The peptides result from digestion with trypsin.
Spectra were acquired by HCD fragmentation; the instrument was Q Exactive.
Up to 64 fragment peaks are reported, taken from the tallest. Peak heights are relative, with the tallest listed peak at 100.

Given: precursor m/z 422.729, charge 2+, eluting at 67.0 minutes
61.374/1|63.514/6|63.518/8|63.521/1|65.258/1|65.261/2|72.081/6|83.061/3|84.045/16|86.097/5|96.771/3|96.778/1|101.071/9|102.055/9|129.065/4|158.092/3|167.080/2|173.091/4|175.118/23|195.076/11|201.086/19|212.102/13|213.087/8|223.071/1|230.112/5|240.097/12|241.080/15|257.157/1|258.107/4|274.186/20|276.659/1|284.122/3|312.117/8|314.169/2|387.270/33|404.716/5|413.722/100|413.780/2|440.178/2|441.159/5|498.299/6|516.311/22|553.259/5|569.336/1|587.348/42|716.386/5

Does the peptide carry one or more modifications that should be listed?
No, there is none to report.

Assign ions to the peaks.
y1 +R: 175.118
y2 +V: 274.186
y3 +L: 387.270
y4 +E: 516.311
y5 +A: 587.348
y6 +E: 716.386
b2 +QE: 258.107
y1-NH3: 158.092
y2-NH3: 257.157
y4-H2O: 498.299
y5-H2O: 569.336
b2-H2O: 240.097
b2-NH3: 241.080
b3-NH3: 312.117
b4-H2O: 440.178
b4-NH3: 441.159
b5-H2O: 553.259
a1: 101.071
a2: 230.112
precursor-H2O++: 413.722
int EA-CO: 173.091
int EA: 201.086
int AEL: 314.169
V immonium: 72.081
E-H2O immonium: 84.045
L/I immonium: 86.097
E immonium: 102.055

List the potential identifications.
QEAELVR (0.99)